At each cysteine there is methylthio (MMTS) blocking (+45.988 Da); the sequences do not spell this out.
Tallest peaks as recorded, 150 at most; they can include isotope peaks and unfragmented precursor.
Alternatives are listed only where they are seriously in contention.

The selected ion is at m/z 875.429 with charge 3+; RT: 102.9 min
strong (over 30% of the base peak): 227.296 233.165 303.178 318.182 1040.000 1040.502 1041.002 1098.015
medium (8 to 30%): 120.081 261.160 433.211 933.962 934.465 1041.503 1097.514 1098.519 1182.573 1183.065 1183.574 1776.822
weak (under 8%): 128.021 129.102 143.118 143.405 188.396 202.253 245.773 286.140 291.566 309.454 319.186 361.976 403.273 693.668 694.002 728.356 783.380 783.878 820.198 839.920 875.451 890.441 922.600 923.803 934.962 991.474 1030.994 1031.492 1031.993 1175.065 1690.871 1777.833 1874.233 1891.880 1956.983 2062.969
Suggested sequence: LFGIDPDSTIQYVENRPFNDQR
Confidence: highly likely, 90%
Modifications: none; Matched intensity: 78%; Bond coverage: 10 of 21; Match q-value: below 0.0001
Annotated peaks: 120.08 F immonium; 233.17 a2; 261.16 b2; 286.14 internal-GID; 303.18 y2; 318.18 b3; 319.19 b3 iso1; 433.21 internal-FGID; 783.38 y12^2+; 783.88 y12^2+ iso1; 839.92 y13^2+; 890.44 y14^2+; 933.96 y15^2+; 934.47 y15^2+ iso1; 934.96 y15^2+ iso2; 991.47 y16^2+; 1030.99 y17-18^2+; 1031.49 y17-18^2+ iso1; 1031.99 y17-18^2+ iso2; 1040.00 y17^2+; 1040.50 y17^2+ iso1; 1041.00 y17^2+ iso2; 1041.50 y17^2+ iso3; 1097.51 y18^2+; 1098.02 y18^2+ iso1; 1098.52 y18^2+ iso2; 1182.57 y20^2+; 1183.07 y20^2+ iso1; 1183.57 y20^2+ iso2

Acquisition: The sample material stems from Arabidopsis thaliana. Experimental condition: strain: Col-0; material: seedlings, 7-day-old; extract: streptavidin pull-down of biotinylated proteins, on-bead trypsin digest. Enzyme: trypsin. Note that the data were acquired on Orbitrap Exploris 480 with HCD fragmentation.